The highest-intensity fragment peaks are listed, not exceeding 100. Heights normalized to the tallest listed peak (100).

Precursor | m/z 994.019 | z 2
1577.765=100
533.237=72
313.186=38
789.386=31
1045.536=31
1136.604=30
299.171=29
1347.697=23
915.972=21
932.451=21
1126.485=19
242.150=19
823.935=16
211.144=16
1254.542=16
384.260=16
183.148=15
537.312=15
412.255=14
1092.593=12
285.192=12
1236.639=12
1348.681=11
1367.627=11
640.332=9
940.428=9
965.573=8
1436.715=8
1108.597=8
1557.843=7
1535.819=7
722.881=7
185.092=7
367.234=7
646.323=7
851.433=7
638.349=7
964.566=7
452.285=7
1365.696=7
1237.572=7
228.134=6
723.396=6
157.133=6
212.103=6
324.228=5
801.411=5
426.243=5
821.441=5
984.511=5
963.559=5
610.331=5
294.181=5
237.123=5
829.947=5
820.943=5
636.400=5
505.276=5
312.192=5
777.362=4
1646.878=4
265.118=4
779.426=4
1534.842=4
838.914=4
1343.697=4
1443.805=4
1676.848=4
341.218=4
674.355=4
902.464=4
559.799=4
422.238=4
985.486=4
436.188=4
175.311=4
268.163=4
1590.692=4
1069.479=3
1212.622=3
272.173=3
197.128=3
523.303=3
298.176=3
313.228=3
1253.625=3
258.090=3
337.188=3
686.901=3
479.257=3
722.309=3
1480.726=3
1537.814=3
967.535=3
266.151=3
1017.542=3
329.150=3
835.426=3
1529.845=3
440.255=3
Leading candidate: GVPSPLAEGSPSTLELAFSK
Confidence: probable
Other contenders: nothing close
Modified residues: none | Molecular formula: C89H143N21O30 | Calculated mass: 1986.0310 Da | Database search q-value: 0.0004 | From protein: TELO2 interacting protein 2 (Tti2, A0A8C2M6D1) | Species: Cricetulus griseus
Ions assigned: 1092.593 [y10], 1236.639 [y12], 1365.696 [y13], 1436.715 [y14], 1646.878 [y16], 823.935 [y16^2], 915.972 [y18^2], 1535.819 [b16], 1347.697 [y13-H2O], 1348.681 [y13-NH3], 674.355 [y13-H2O^2]
Probable co-eluting peptide: AIGAVPLIQGEYMIPC[Carbamidomethyl]EK, charge 2, m/z 995.01; its peaks: 242.150 [b3], 313.186 [b4], 412.255 [b5], 436.188 [y3], 533.237 [y4], 646.323 [y5], 777.362 [y6], 940.428 [y7], 1126.485 [y9], 1254.542 [y10], 1343.697 [b13], 1367.627 [y11], 1480.726 [y12], 1577.765 [y13], 1676.848 [y14]

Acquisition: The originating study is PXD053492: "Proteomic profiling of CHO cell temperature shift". This sample is of Cricetulus griseus origin. Conditions of this sample: strain: CHO-K1 (monoclonal antibody producing); material: cells; medium: SFM-II; treatment: 37 °C (no shift). Proteins were cut into peptides with trypsin. Peptides were fragmented with HCD and the spectra were recorded on Orbitrap Eclipse.